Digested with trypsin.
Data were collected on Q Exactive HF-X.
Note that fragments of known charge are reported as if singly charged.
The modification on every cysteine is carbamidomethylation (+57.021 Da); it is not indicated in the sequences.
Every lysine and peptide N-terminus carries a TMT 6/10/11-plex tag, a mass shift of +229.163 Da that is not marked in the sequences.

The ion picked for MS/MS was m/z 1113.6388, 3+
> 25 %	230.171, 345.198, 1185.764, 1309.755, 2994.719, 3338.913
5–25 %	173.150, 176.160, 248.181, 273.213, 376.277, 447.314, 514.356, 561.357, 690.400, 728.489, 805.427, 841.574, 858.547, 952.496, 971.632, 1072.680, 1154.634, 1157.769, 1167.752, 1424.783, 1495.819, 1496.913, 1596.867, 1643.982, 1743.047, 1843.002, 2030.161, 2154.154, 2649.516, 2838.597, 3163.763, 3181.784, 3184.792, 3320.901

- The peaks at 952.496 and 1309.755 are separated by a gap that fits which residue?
  gap=357.259; residue=lysine (K) with a TMT 6/10/11-plex tag; residue mass=357.258

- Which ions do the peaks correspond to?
  230.171 (cleaved tag), 345.198 (b1), 376.277 (y1), 447.314 (y2), 514.356 (internal GVK), 561.357 (y3), 690.400 (y4), 805.427 (y5), 858.547 (b4), 952.496 (y6), 971.632 (b5), 1072.680 (b6), 1157.769 (a7), 1167.752 (b7-H2O), 1185.764 (b7), 1309.755 (y7), 1424.783 (y8), 1495.819 (y9), 1496.913 (b10), 1596.867 (y10), 1643.982 (b11), 1743.047 (b12), 1843.002 (y12), 2030.161 (b15), 2154.154 (y15), 2649.516 (b18), 2994.719 (y21), 3338.913 (p)

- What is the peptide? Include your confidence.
  1. N[Deamidated]GVKITLPVDFVTADKFDENAK, probability 0.99

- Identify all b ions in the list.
  b1, b4, b5, b6, b7, b10, b11, b12, b15 and b18.